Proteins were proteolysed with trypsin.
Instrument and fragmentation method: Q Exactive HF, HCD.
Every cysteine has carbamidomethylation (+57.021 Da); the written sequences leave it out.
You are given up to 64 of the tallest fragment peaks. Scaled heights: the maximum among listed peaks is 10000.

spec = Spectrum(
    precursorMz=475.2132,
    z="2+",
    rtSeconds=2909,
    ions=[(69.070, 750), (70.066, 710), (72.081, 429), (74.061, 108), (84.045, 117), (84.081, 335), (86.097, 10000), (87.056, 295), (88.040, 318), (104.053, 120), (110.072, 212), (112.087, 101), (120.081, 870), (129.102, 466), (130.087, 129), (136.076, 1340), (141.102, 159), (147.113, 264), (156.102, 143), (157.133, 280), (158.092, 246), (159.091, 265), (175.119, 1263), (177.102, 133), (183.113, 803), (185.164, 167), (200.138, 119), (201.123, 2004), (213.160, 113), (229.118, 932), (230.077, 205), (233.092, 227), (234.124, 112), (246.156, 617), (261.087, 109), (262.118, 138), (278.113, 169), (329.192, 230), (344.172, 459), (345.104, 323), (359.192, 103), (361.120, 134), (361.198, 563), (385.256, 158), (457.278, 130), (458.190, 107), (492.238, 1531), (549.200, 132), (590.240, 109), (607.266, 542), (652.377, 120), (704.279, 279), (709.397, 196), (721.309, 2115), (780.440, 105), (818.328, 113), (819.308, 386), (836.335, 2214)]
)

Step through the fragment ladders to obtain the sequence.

Precursor m/z = 475.2132, charge = 2+, neutral mass = 948.412 Da.

The y series is read from the C-terminus and starts from water plus a proton (19.018):
y1 175.119: +156.101 = R
y2 361.198: +186.079 = W
y3 492.238: +131.040 = M
y4 607.266: +115.028 = D
y5 721.309: +114.043 = N
y6 836.335: +115.026 = D
From the last y ion to the intact peptide (MH+): 113.08 = L/I

Take a proton (1.007) as the start and read the b series from the N-terminus:
b2 229.118: +228.111 = a gap that could be D + L/I, or E + V, or M + P
b4 458.190: +229.072 = a gap that could be D + N
From: last b ion; to: whole peptide (MH+ - H2O); difference: 473.22 = an unassigned stretch

The match is the peptide IDNDMWR. Its calculated mass is 948.412 Da. These steps cannot tell L from I.

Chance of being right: 0.99
Peaks accounted for: 86.097: Imm-L/I; 87.056: Imm-N; 88.040: Imm-D; 104.053: Imm-M; 112.087: Imm-R-NH3; 158.092: y1-NH3; 159.091: Imm-W; 175.119: y1; 201.123: a2; 229.118: b2; 230.077: DN internal; 344.172: y2-NH3; 345.104: DND internal; 361.120: NDM internal; 361.198: y2; 458.190: b4; 492.238: y3; 590.240: y4-NH3; 607.266: y4; 704.279: y5-NH3; 721.309: y5; 818.328: y6-H2O; 819.308: y6-NH3; 836.335: y6